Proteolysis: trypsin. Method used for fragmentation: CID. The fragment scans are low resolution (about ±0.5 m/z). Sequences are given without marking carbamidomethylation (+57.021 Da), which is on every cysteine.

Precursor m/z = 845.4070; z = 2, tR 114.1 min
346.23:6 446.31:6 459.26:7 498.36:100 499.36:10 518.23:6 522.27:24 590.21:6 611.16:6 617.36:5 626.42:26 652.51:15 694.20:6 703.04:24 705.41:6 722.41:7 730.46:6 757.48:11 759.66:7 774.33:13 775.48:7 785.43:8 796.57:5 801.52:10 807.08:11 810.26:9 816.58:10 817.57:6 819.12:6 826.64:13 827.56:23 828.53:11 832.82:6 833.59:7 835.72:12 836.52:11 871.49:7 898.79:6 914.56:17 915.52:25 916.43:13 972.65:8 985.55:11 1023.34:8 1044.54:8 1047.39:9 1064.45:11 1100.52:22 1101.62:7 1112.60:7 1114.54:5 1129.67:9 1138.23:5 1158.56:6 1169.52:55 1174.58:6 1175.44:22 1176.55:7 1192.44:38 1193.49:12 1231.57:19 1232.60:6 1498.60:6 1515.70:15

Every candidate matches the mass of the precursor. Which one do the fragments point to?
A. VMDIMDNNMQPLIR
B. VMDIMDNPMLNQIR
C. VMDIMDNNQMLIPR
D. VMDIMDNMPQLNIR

The peptide is VMDIMDNNMQPLIR (A). Matched b and y ions: 16 for A, 14 for B, 14 for C and 13 for D.

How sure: 99%
Labelled peaks:
346.23	b(3)
459.26	b(4)
498.36	y(4)
499.36	y(4) iso1
590.21	b(5)
626.42	y(5)
705.41	b(6)
730.46	y(12)(2+)
757.48	y(6)
871.49	y(7)
985.55	y(8)
1047.39	b(9)-17
1064.45	b(9)
1100.52	y(9)
1101.62	y(9) iso1
1174.58	b(10)-18
1175.44	b(10)-17
1176.55	b(10)-17 iso1
1192.44	b(10)
1193.49	b(10) iso1
1231.57	y(10)
1232.60	y(10) iso1
1498.60	b(13)-17
1515.70	b(13)